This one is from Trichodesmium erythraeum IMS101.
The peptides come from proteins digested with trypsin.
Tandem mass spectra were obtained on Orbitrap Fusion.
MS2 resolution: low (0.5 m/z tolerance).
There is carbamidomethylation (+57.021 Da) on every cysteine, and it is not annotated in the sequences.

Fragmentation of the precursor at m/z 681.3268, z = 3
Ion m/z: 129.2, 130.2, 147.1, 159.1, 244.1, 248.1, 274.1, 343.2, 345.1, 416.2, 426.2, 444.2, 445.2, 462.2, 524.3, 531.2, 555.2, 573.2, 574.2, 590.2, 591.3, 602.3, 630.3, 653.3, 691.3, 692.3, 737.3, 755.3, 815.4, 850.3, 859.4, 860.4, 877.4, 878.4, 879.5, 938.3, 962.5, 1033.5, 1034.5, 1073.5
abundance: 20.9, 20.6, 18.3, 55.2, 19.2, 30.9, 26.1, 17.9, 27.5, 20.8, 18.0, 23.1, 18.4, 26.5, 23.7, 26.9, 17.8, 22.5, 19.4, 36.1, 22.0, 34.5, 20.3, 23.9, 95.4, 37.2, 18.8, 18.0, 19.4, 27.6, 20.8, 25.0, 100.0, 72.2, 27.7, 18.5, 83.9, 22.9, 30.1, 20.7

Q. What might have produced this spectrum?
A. ANNSM[Oxidation]YGLAAGVWTQDVTK 99%

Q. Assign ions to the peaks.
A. 129.2 (y1-H2O) | 147.1 (y1) | 159.1 (immonium W) | 248.1 (y2) | 444.2 (y4-H2O) | 462.2 (y4) | 573.2 (y5-NH3) | 590.2 (y5) | 691.3 (y6) | 692.3 (y6 M+1) | 737.3 (b7-NH3) | 755.3 (y14^2) | 850.3 (b8-NH3) | 859.4 (y7-H2O) | 860.4 (y7-NH3) | 877.4 (y7) | 878.4 (y7 M+1) | 938.3 (b9) | 1033.5 (y9)

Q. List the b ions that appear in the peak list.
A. b9.

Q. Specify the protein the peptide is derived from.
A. Aldehyde dehydrogenase (Acceptor) (Tery_2599, Q111M9), residues 415 to 433.

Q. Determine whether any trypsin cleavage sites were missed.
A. The peptide contains none.